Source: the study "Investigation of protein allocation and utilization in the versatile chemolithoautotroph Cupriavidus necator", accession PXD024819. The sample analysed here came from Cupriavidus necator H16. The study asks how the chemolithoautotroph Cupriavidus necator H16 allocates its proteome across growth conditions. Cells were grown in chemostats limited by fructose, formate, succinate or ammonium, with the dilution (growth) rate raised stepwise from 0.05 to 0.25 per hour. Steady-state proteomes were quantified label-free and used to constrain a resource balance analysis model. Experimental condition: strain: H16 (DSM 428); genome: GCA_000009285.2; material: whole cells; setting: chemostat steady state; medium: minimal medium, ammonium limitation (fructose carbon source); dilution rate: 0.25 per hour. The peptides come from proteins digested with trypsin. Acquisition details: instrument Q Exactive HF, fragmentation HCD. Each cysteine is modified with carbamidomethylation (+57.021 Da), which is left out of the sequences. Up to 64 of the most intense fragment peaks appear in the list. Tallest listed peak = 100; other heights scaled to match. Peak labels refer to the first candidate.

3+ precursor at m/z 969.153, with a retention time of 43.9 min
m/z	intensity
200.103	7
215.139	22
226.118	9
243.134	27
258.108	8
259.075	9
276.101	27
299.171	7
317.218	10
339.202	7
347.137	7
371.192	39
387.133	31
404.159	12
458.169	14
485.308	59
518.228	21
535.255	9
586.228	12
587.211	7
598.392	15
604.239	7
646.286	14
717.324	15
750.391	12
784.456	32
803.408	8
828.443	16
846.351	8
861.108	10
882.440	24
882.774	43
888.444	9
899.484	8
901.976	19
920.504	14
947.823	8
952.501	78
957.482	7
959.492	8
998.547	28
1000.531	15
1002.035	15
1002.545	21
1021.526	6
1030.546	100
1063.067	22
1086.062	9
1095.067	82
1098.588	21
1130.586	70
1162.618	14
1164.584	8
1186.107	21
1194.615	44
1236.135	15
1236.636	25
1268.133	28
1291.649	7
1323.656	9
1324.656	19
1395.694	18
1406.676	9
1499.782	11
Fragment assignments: 317.218 y3, 485.308 y5, 598.392 y6, 784.456 y8, 899.484 y9, 1000.531 y10, 1499.782 y15, 750.391 y15^2+, 828.443 y16^2+, 901.976 y17^2+, 952.501 y18^2+, 1002.035 y19^2+, 1030.546 y20^2+, 1095.067 y21^2+, 1130.586 y22^2+, 1194.615 y23^2+, 1268.133 y24^2+, 888.444 y25^3+, 243.134 b2, 371.192 b3, 518.228 b4, 646.286 b5, 717.324 b6, 1406.676 b12, 920.504 y18-CH4SO^2+, 998.547 y20-CH4SO^2+, 1063.067 y21-CH4SO^2+, 1086.062 y21-H2O^2+, 1098.588 y22-CH4SO^2+, 1162.618 y23-CH4SO^2+, 1186.107 y23-NH3^2+, 1236.135 y24-CH4SO^2+, 215.139 a2, 947.823 prec-CH4SO^3+, 200.103 QA internal, 226.118 PAG internal, 258.108 EQ internal, 276.101 QM[+15.9949] internal, 339.202 LPAG internal, 347.137 M[+15.9949]QA internal, 404.159 QM[+15.9949]Q internal, 1002.545 y19^2+ isotope, 1236.636 y24-CH4SO^2+ isotope
Best candidate: IEQM[+15.9949]QAEGVTFRPGVM[+15.9949]VTDGELPAGIK
Estimated probability: 99%
Molecular formula: C125H205N33O42S2 | Calculated monoisotopic mass: 2904.4361 Da | Matched intensity: 79% | Bond coverage: 17 of 26 | Protein's organism: Cupriavidus necator | Order taken from the database: I1-E2, P13-V17, G20-E21, P23-A24, G25-K27